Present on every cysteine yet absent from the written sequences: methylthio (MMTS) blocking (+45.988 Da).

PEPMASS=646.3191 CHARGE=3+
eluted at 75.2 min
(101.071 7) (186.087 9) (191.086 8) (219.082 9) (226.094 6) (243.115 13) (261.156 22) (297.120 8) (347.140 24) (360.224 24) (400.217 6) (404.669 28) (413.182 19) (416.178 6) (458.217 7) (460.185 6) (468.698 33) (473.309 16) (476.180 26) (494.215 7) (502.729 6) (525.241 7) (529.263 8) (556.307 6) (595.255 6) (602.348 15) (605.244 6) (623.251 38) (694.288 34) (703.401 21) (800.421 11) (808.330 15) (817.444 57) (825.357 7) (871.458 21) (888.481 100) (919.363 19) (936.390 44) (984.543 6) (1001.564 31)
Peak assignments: 261.156 is y2 +NK | 360.224 is y3 +V | 473.309 is y4 +I | 602.348 is y5 +E | 703.401 is y6 +T | 817.444 is y7 +N | 888.481 is y8 +A | 1001.564 is y9 +L | 219.082 is b2 +M(ox)A | 347.140 is b3 +Q | 476.180 is b4 +E | 623.251 is b5 +F | 694.288 is b6 +A | 808.330 is b7 +N | 936.390 is b8 +Q | 800.421 is y7-NH3 | 400.217 is y7-H2O 2+ | 871.458 is y8-NH3 | 984.543 is y9-NH3 | 556.307 is y10-H2O 2+ | 605.244 is b5-H2O | 919.363 is b8-NH3 | 191.086 is a2 | 595.255 is a5 | 186.087 is internal-AN | 416.178 is internal-ANTE | 101.071 is Imm-Q
Leading candidate: M(ox)AQEFANQLANTEIVNK
Est. probability: 99%
Mods: oxidation on M1 | Formula: C82H133N23O29S | Intensity explained: 79% | Cleavages seen: 14 of 16

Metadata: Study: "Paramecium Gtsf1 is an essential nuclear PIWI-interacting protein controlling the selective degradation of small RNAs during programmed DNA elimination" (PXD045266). Sampled organism(s): Paramecium triaurelia. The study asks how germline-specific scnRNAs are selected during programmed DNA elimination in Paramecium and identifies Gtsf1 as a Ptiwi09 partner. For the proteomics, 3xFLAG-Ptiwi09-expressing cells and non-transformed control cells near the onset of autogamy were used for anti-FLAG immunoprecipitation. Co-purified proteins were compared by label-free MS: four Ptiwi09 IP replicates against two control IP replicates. Conditions of this sample: strain: 51; material: whole cells; time: about 1.5 h before onset of autogamy; extract: anti-FLAG immunoprecipitation. Proteolysis was carried out with trypsin. Measured on LTQ Orbitrap Elite.